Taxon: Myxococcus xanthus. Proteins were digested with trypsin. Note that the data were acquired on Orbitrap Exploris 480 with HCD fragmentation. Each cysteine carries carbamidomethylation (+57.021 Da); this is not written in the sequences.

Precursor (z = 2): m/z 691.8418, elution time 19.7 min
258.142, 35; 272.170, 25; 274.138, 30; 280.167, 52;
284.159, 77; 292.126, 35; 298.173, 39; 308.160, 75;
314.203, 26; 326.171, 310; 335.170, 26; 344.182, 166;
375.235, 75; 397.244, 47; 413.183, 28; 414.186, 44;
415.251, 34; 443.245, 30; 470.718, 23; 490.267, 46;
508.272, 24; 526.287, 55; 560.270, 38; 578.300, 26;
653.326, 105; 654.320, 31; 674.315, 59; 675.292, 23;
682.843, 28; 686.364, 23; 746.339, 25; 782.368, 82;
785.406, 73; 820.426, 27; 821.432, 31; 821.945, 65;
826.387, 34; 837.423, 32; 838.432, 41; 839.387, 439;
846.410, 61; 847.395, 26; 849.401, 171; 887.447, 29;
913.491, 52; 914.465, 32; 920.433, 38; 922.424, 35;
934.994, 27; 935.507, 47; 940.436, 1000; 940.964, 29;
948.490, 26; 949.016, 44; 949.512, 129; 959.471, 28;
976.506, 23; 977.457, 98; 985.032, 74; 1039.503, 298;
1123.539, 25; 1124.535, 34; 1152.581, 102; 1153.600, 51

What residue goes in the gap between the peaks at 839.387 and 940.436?
A difference of 101.049 is observed; it matches threonine (T), residue mass 101.048.

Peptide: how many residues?
12 residues in total.

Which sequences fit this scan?
ETLVTGEYDSLR
Match confidence: 0.99
Alternative assignments: n/a

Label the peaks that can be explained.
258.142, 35 internal-VTG; 272.170, 25 ?; 274.138, 30 ?; 280.167, 52 ?;
284.159, 77 ?; 292.126, 35 ?; 298.173, 39 ?; 308.160, 75 ?;
314.203, 26 ?; 326.171, 310 b3-H2O; 335.170, 26 ?; 344.182, 166 b3;
375.235, 75 y3; 397.244, 47 ?; 413.183, 28 ?; 414.186, 44 ?;
415.251, 34 ?; 443.245, 30 b4; 470.718, 23 y8²⁺; 490.267, 46 y4;
508.272, 24 ?; 526.287, 55 b5-H2O; 560.270, 38 ?; 578.300, 26 ?;
653.326, 105 y5; 654.320, 31 ?; 674.315, 59 ?; 675.292, 23 ?;
682.843, 28 precursor-H2O²⁺; 686.364, 23 ?; 746.339, 25 ?; 782.368, 82 y6;
785.406, 73 ?; 820.426, 27 ?; 821.432, 31 ?; 821.945, 65 ?;
826.387, 34 ?; 837.423, 32 ?; 838.432, 41 ?; 839.387, 439 y7;
846.410, 61 ?; 847.395, 26 ?; 849.401, 171 ?; 887.447, 29 ?;
913.491, 52 ?; 914.465, 32 ?; 920.433, 38 ?; 922.424, 35 y8-H2O;
934.994, 27 ?; 935.507, 47 ?; 940.436, 1000 y8; 940.964, 29 ?;
948.490, 26 ?; 949.016, 44 ?; 949.512, 129 ?; 959.471, 28 ?;
976.506, 23 ?; 977.457, 98 ?; 985.032, 74 ?; 1039.503, 298 y9;
1123.539, 25 ?; 1124.535, 34 ?; 1152.581, 102 y10; 1153.600, 51 ?

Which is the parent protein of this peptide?
DEAD-box ATP-dependent RNA helicase RhpA (deaD, Q1D5I0), residues 436 to 447.

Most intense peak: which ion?
You are looking at y8 at m/z 940.436, which corresponds to the last 8 residues (TGEYDSLR), charge 1+.

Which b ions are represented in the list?
b3 and b4.

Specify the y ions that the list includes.
y3, y4, y5, y6, y7, y8, y9 and y10.